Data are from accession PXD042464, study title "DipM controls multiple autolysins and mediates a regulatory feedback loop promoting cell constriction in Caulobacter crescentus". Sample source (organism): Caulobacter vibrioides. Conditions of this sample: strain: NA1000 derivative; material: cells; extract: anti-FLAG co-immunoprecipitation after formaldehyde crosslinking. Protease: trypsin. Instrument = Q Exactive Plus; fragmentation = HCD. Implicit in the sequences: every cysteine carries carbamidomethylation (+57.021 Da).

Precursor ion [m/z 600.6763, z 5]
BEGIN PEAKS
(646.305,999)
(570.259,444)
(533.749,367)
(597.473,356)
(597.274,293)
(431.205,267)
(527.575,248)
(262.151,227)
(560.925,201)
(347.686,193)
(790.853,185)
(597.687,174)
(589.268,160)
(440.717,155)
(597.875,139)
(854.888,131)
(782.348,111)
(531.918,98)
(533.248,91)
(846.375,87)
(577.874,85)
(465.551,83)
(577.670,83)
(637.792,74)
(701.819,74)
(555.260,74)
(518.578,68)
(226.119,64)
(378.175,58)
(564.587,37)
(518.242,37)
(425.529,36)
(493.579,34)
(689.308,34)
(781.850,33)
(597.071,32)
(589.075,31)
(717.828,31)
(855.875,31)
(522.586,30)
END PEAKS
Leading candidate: DDRPRDDRPAAEGEQPQGEGEFRESR
Posterior probability: 0.90
Modified residues: none
Monoisotopic mass: 2998.3514 Da
Error: -2.1 ppm
Source protein: DUF4167 domain-containing protein (CCNA_00920, A0A0H3C6N5)
Residues: 230-255
Species: Caulobacter vibrioides
Observed mass: 2998.345 Da
Assigned peaks: 226.119 int QP, 262.151 y2+, 347.686 y5++, 378.175 b6++, 431.205 y11+++, 440.717 y7++, 465.551 b12+++, 527.575 b14+++, 533.749 y9++, 570.259 b15+++, 577.670 y25^5, 577.874 y25^5 M+1, 589.268 b10-NH3++, 597.071 precursor-H2O^5, 597.274 precursor-NH3^5, 597.473 precursor-NH3^5 M+1, 637.792 y11-NH3++, 646.305 y11++, 689.308 b12-NH3++, 701.819 y12-NH3++, 717.828 b13-NH3++, 781.850 b14-H2O++, 782.348 b14-NH3++, 790.853 b14++, 846.375 b15-NH3++, 854.888 b15++